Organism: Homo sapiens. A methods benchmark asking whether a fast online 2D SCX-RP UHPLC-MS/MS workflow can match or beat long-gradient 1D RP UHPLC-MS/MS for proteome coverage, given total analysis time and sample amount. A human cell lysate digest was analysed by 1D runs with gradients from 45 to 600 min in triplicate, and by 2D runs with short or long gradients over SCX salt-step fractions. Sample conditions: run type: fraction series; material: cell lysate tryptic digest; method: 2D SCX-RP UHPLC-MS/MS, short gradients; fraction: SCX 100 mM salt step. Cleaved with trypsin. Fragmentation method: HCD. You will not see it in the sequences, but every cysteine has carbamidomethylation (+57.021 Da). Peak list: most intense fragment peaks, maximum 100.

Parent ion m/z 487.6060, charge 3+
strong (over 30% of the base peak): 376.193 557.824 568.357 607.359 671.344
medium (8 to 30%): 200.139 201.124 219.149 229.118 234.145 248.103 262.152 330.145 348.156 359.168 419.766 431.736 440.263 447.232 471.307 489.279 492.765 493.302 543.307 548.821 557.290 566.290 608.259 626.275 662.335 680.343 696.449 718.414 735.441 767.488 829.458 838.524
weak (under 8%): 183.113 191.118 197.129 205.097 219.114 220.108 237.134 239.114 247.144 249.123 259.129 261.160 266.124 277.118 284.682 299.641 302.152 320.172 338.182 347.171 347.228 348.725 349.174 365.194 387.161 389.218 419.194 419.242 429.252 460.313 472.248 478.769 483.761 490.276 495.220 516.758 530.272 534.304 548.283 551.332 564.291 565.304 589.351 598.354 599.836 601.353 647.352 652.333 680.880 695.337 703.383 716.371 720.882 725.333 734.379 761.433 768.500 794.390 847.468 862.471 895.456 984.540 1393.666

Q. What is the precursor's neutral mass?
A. Applying (m/z − 1.00728) × 3 yields 1459.796 Da.

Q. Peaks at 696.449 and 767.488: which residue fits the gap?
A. The gap amounts to 71.039; the matching residue is alanine (A) at residue mass 71.037.

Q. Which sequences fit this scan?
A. {"(+43.01)-GFVEFAAKPPARK": "confident, 99%"}

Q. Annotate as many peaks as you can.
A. a2 (220.11); b2 (248.10); y5++ (284.68); internal EFA-H2O (330.15); b3 (347.17); internal EFA (348.16); y6++ (348.73); internal EFAA (419.19); y8++ (419.77); b8++ (447.23); y4 (471.31); y9++ (493.30); y10-H2O++ (548.82); y5-NH3 (551.33); y10++ (557.82); y5 (568.36); y11-H2O++ (598.35); y11++ (607.36); y12++ (680.88); y6 (696.45); y7 (767.49); y8 (838.52)
Apparently also in the isolation window: AGHVCTVQFLISK (3+, m/z 487.26): y2 (234.15); b3 (266.12); y3 (347.23); b4 (365.19); y4 (460.31); b6 (626.28); y6 (735.44)